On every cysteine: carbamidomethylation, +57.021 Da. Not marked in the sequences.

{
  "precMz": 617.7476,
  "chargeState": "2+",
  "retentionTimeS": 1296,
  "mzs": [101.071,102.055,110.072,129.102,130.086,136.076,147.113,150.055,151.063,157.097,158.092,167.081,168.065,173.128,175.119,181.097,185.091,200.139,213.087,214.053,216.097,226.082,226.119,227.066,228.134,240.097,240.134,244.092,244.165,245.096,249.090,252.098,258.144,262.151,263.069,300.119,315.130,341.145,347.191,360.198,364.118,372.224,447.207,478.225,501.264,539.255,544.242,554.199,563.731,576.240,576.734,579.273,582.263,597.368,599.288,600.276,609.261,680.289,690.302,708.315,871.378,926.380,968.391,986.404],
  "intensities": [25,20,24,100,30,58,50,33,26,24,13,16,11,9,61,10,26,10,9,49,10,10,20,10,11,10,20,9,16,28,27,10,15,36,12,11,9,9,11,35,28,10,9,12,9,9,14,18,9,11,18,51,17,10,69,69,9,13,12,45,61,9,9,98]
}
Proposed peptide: TM(+15.99)DYETSESR (very strong, 99%)
Mods: oxidation on M2
Formula: C48H75N13O23S
Mass error: -1.1 ppm
Share of listed intensity explained: 37%
Backbone bonds with an ion: 7 of 9
Source protein: Disheveled-associated activator of morphogenesis 1 (DAAM1, Q9Y4D1)
Position in protein: 167-176
Observed mass: 1233.481 Da
Matched peaks:
175.119 y1
262.151 y2
478.225 y4
579.273 y5
708.315 y6
871.378 y7
986.404 y8
249.090 b2
364.118 b3
158.092 y1-NH3
690.302 y6-H2O
968.391 y8-H2O
185.091 b2-CH4SO
300.119 b3-CH4SO
102.055 Imm-E
136.076 Imm-Y

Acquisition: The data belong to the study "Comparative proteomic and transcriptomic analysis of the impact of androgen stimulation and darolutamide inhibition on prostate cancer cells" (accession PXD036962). The analysed material came from Homo sapiens. Androgen-sensitive VCaP prostate cancer cells were stimulated with the synthetic androgen R1881 and treated with the AR antagonist darolutamide, and profiled by label-free proteomics at two time points. The study compares protein responses with transcript responses to androgen stimulation and AR inhibition. Sample details: strain: VCaP; material: prostate cancer cell line. For digestion, trypsin was used. Mass spectrometer Q Exactive Plus, fragmentation HCD.